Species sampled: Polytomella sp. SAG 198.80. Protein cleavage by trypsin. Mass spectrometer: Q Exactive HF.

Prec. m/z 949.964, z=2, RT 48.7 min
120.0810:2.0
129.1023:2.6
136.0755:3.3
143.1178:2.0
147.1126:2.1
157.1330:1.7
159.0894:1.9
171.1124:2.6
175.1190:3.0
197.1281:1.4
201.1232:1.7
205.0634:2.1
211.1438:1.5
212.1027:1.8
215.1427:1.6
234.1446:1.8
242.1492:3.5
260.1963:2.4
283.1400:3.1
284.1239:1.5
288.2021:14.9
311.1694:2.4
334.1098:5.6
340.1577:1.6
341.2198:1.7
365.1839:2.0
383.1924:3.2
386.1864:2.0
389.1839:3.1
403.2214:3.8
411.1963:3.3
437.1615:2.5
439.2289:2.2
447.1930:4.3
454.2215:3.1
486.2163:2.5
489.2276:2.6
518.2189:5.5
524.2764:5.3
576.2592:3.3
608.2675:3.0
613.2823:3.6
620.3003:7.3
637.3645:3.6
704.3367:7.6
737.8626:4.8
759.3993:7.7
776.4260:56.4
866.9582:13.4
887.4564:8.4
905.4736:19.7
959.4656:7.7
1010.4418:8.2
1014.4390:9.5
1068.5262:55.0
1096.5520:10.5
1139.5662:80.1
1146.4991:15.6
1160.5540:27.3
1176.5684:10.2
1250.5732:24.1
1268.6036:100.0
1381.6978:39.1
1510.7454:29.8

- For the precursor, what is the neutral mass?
  Take the m/z, subtract 1.00728, multiply what remains by 2, and you get 1897.913 Da.

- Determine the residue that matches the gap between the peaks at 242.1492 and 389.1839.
  Here the gap is 147.0347, a match for methionine (M) with oxidation with its residue mass of 147.0354.

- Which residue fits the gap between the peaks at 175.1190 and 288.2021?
  The residue matching the gap of 113.0831 is leucine or isoleucine (L/I), residue mass 113.0841.

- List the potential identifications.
  AIGM[Oxidation]ELEAYEPYLDLR (high, 99%)

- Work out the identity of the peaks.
  175.1190: y1 | 288.2021: y2 | 776.4260: y6 | 905.4736: y7 | 1068.5262: y8 | 1139.5662: y9 | 1268.6036: y10 | 1381.6978: y11 | 1510.7454: y12 | 242.1492: b3 | 389.1839: b4 | 518.2189: b5 | 759.3993: y6-NH3 | 887.4564: y7-H2O | 157.1330: a2 | 143.1178: int(IG-CO) | 171.1124: int(IG) | 205.0634: int(GM[Oxidation]) | 136.0755: imm. Y

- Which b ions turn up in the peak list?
  b3, b4 and b5.

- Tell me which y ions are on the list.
  y1, y2, y6, y7, y8, y9, y10, y11 and y12.

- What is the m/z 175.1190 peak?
  Ion: y1. m/z: 175.1190. Corresponds to the last residue (R), charge 1+.